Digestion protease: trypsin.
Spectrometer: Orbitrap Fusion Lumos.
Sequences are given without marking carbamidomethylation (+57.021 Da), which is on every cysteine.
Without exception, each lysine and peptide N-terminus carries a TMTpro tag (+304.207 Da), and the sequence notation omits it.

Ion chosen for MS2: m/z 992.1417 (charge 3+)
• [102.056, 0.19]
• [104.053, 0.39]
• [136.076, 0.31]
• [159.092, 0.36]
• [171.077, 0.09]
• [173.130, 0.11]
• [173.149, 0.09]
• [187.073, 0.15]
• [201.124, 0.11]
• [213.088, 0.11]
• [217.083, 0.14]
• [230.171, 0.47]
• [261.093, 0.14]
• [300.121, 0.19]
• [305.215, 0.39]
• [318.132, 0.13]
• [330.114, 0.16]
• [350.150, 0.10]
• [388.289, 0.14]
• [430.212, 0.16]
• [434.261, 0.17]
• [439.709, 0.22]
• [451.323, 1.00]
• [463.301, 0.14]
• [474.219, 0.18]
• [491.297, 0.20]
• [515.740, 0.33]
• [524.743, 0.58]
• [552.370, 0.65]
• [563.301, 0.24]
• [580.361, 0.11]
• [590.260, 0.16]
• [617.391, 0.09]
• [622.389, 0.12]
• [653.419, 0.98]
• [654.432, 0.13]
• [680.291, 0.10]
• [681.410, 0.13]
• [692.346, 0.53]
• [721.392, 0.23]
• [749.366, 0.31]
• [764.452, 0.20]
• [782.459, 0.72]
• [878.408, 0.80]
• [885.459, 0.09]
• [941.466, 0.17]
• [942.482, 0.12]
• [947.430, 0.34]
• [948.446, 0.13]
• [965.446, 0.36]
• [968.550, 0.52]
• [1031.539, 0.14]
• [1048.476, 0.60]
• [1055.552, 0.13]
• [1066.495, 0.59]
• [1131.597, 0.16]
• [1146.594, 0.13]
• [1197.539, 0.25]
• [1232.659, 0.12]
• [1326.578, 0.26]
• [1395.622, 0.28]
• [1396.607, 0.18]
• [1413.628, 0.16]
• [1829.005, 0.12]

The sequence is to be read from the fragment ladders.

The uncharged mass of the precursor at m/z 992.1417 (3+) is 2973.403 Da.

Here is the y series, read from the C-terminus and starting from water plus a proton (19.018):
y1 451.323: +432.305 = K(+304.21)
y2 552.370: +101.047 = T
y3 653.419: +101.049 = T
y4 782.459: +129.040 = E
y5 968.550: +186.091 = W
y6 1131.597: +163.047 = Y
y7 1232.659: +101.062 = T
Taking the last y ion from MH+ leaves 1741.75 = a gap (residues unknown)

Beginning at a proton (1.007), read the b ions from the N-terminus:
b1 434.261: +433.254 = E with the terminal +304.21
b2 563.301: +129.040 = E
b3 692.346: +129.045 = E
b4 749.366: +57.020 = G
b5 878.408: +129.042 = E
b6 965.446: +87.038 = S
b7 1066.495: +101.049 = T
b8 1197.539: +131.044 = M
b9 1326.578: +129.039 = E
b10 1413.628: +87.050 = S

From b 1413.628, y 1232.659 and the neutral mass: 329.13 = a gap (residues unknown)

These singly charged ions give only part of the sequence: EEEGESTMES[329.13 Da]TYWETTK.

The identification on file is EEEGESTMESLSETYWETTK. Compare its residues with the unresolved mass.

LSE accounts for the 329.13 gap (calc. 329.159).
Its calculated mass is 2973.393 Da, and the precursor gives 2973.403.

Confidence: almost certain
Annotated peaks:
451.323: y1
552.370: y2
653.419: y3
782.459: y4
968.550: y5
1131.597: y6
1232.659: y7
434.261: b1
563.301: b2
692.346: b3
749.366: b4
878.408: b5
965.446: b6
1066.495: b7
1197.539: b8
1326.578: b9
1413.628: b10
764.452: y4-H2O
947.430: b6-H2O
1048.476: b7-H2O
1395.622: b10-H2O
173.130: internal SL-CO
187.073: internal EG
201.124: internal SL
217.083: internal ES
261.093: internal ME
300.121: internal EST-H2O
318.132: internal EST
350.150: internal YW
102.056: imm(E)
104.053: imm(M)
136.076: imm(Y)
159.092: imm(W)
305.215: cleaved tag